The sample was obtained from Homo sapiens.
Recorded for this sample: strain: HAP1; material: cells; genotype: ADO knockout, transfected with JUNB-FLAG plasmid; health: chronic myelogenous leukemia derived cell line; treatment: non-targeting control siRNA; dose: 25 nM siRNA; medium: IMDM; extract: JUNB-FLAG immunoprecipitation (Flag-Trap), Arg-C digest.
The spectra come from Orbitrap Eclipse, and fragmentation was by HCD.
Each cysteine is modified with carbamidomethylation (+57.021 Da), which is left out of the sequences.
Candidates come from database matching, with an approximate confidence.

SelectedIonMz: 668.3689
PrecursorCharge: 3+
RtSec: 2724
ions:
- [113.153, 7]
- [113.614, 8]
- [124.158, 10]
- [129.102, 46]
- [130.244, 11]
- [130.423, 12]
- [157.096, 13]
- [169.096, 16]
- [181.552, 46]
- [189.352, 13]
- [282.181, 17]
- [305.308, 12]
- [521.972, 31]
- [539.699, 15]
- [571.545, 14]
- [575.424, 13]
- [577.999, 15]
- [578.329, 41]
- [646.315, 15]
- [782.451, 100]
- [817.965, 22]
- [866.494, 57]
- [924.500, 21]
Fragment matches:
y14^2	782.45
y15^2 +A	817.97
y16^2 +P	866.49
y16^3	578.00
b2 +GV	157.10
a2	129.10
PA internal	169.10
APL internal	282.18
Sequence: GVDPAPLAKHGLTEELLSR
Posterior probability: 60%
Observed mass: 2002.085 Da